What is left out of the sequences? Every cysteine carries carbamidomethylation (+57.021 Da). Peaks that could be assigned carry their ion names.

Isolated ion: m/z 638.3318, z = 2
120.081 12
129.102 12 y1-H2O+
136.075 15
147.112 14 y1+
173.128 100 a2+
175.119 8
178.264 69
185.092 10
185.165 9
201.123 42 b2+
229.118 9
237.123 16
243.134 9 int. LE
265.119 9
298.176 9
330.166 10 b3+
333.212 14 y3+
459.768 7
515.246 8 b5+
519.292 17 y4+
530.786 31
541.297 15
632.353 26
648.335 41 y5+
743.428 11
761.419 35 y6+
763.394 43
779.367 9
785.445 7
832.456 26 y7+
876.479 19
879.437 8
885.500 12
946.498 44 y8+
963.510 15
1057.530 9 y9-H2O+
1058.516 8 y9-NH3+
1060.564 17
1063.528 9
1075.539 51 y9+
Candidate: SLENAIEWSVK (99%)
Error: -1.3 ppm | Share of listed intensity explained: 53% | Backbone bonds with an ion: 8 of 10 | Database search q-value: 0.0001 | Protein: Protein phosphatase methylesterase 1 (PPME1, A0A096MLR9) | Position in protein: 207-217 | Neutral mass: 1274.649 Da | Order not shown by the fragments: S1-L2, S9-V10

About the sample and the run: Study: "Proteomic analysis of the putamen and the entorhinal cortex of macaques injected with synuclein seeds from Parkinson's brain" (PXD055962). Baboons were injected in the striatum with small or large alpha-synuclein proteopathic seeds purified from Parkinson's disease brains to study prion-like spreading in primates. Proteomics of the putamen (local) and entorhinal cortex (distant) was performed to assess temporal and spatial responses to seed injection. Putamen and entorhinal cortex patches lysed in RIPA; 5 µg protein short SDS-PAGE, in-gel trypsin digestion, peptide extraction; label-free LC-MS/MS on Orbitrap Fusion Lumos. Experimental condition: organism: Papio (baboon). Digested with trypsin. Mass spectrometer: Orbitrap Fusion Lumos. Fragmentation method: HCD.